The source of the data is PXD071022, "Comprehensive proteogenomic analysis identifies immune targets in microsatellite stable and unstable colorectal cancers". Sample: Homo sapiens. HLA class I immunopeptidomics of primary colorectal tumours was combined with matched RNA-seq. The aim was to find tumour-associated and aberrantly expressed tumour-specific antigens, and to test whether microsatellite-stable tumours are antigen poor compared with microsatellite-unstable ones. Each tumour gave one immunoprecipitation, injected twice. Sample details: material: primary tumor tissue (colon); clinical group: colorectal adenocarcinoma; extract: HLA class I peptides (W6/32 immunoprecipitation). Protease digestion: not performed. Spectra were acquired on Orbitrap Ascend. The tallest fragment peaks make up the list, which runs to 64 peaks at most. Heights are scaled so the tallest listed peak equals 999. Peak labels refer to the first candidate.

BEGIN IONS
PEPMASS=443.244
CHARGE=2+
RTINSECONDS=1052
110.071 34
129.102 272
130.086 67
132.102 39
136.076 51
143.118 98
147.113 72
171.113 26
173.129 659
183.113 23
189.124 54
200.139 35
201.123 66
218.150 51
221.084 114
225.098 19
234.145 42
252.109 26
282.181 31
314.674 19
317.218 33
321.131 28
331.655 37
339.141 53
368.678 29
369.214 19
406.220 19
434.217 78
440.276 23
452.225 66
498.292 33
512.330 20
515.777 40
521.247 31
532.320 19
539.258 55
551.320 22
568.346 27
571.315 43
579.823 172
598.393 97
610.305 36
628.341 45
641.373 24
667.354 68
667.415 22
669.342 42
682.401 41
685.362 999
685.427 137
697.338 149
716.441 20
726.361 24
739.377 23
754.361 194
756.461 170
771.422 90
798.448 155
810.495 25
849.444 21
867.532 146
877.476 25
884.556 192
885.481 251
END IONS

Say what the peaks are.
ion	m/z
y1	147.113
y2	234.145
y5	571.315
y6	628.341
y6^2+	314.674
y7	685.362
y8	798.448
b2	201.123
b5	452.225
b6	539.258
b8	739.377
y1-18	129.102
y1-17	130.086
y7-18	667.354
b2-18	183.113
b5-18	434.217
b6-18	521.247
a2	173.129
precursor	885.481
internal LG-28	143.118
internal LG	171.113
internal HS	225.098
internal GGH	252.109
internal GGHS	339.141
H immonium	110.071

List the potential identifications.
SLGGHSISK 99%
Probably co-isolated: KASPALVAK/2 at m/z 442.78, with b2 200.139, y2 218.150, y3 317.218, b6 568.346, y6 598.393, b7 667.415, y7 685.427, y8 756.461